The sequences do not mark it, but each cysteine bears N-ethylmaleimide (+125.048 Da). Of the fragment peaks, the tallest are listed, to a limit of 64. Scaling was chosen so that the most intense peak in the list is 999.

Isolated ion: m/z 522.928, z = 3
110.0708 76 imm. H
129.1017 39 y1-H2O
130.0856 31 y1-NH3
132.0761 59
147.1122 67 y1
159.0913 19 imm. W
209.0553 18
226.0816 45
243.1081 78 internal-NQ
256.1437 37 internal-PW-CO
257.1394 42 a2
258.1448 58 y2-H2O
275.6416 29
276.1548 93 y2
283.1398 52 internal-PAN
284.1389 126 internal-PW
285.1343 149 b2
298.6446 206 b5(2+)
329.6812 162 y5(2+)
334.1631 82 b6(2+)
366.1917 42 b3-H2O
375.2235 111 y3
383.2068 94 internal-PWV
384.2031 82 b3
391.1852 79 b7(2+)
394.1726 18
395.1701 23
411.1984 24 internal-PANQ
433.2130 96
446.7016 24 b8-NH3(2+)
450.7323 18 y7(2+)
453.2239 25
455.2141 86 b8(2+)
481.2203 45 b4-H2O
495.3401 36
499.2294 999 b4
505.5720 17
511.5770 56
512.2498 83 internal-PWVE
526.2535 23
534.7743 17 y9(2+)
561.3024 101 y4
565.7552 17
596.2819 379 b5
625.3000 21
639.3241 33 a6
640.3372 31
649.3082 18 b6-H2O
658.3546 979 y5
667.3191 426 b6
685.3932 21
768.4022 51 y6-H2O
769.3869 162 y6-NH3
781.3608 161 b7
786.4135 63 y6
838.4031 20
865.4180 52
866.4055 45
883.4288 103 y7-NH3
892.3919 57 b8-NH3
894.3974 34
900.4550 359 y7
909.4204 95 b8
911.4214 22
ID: HFVDPANQPWVEK (0.99)
Bonds covered: 11 of 12
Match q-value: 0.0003
Measured neutral mass: 1565.762 Da
Order not fixed by the main ion series: H1-F2

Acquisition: Species in the dataset: Yarrowia lipolytica and Rhodotorula toruloides. Sample conditions: strain: IFO0880; material: cells; method: label-free data-dependent acquisition, Orbitrap Fusion Lumos. enzyme=trypsin. Ion dissociation was performed by HCD.